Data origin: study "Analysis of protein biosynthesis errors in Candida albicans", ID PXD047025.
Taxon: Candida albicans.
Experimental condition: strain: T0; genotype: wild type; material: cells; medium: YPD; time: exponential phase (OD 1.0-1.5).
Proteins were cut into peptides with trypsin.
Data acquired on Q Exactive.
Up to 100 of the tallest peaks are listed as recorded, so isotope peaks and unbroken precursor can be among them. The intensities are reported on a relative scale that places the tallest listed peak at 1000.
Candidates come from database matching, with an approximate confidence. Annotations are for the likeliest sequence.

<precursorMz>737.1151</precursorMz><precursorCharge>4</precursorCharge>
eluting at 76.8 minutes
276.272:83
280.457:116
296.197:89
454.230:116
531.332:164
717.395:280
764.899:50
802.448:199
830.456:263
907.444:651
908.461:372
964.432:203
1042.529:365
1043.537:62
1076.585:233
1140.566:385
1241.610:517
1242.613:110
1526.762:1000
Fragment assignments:
m/z 531.332: y5
m/z 717.395: y6 +W
m/z 1140.566: y10
m/z 1241.610: y11 +T
m/z 1526.762: y14 +ATL
m/z 1242.613: y11 iso1
First choice: TVKVWNTIGEC[Carbamidomethyl]MATLTGHNDWVSAVR (0.60); alternatively another sequence or form (0.40)
Measured neutral mass: 2944.431 Da